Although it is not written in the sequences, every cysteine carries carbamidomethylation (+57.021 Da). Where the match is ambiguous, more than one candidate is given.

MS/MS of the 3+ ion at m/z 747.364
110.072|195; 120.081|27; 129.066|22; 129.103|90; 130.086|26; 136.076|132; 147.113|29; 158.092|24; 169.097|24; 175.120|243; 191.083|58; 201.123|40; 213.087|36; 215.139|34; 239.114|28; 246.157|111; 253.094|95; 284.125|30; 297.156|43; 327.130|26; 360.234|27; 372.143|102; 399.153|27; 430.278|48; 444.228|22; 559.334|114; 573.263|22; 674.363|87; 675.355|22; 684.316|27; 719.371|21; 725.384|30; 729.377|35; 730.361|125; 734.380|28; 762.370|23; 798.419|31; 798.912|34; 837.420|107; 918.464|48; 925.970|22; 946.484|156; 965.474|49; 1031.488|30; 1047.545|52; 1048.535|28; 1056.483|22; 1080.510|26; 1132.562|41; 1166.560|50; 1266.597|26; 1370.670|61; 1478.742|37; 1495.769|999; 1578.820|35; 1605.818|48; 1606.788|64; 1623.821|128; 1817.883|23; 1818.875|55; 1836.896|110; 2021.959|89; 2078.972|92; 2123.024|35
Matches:
- HDHPADVGGIGHTGTATADALAR	90%
PTMs: none
Taxon: Streptomyces rimosus
Observed mass: 2239.070 Da
Residues the ladder does not order: H1-D2, P4-G11, T13-D19, A20-L21
Peak annotations: H immonium 110.072, y1-NH3 158.092, y1 175.120, y2 246.157, b2 253.094, PAD internal 284.125, b3-H2O 372.143, y4 430.278, y20++ 925.970, y11 1047.545, b11 1056.483

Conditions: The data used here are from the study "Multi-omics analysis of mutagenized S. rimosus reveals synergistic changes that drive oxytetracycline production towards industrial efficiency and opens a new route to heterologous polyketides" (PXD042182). Organism of origin: Streptomyces rimosus subsp. rimosus. Sample details: material: cells. The digest was prepared with trypsin. The experiment used Q Exactive HF as its mass spectrometer. These are deconvoluted peaks, so an ion of higher charge, the precursor included, can appear at its 1+ m/z.